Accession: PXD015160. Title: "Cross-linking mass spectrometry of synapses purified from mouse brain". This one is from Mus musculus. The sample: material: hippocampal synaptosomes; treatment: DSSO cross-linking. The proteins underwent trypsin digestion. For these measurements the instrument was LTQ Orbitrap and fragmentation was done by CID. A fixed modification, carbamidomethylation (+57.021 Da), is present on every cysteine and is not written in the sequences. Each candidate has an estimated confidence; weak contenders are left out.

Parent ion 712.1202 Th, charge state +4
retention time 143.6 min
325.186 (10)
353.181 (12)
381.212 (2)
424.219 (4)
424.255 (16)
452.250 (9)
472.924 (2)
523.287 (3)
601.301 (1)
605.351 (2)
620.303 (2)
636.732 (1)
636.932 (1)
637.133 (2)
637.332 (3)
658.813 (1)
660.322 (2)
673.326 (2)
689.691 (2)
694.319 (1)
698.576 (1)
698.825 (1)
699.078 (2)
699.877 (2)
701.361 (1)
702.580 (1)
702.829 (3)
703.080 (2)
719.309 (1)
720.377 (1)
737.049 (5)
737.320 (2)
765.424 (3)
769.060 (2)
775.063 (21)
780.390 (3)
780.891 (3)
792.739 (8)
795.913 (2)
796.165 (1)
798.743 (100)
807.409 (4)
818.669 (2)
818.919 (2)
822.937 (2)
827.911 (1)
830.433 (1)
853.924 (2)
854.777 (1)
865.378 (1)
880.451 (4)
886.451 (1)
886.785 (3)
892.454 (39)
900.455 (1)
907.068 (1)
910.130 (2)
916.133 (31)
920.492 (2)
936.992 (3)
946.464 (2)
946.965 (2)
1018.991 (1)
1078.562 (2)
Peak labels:
y5 605.351
y6 +D 720.377
y7 +S 807.409
y8 +L 920.492
y10 +SA 1078.562
y14^3+ 472.924
y15^2+ +L 765.424
y16^2+ +D 822.937
y17^2+ +D 880.451
y18^2+ +L 936.992
y20^3+ +GH 689.691
y22^3+ +AA 737.049
y23^3+ +N 775.063
y24^3+ +A 798.743
y27^3+ +D[-18.0106]AL 892.454
y28^3+ +A 916.133
b5 452.250
b6 +A 523.287
b7 +N 637.332
b13^2+ 601.301
b14^2+ +D 658.813
b18^2+ 827.911
b28^3+ 900.455
y14-H2O^2+ 699.877
b7-NH3 620.303
a5 424.255
int AD[-18.0106]AL 353.181
Match: VAD[-18.0106]ALANAAGHLDDLPGALSALSDLHAHK, probability 80%
Measured neutral mass: 2844.452 Da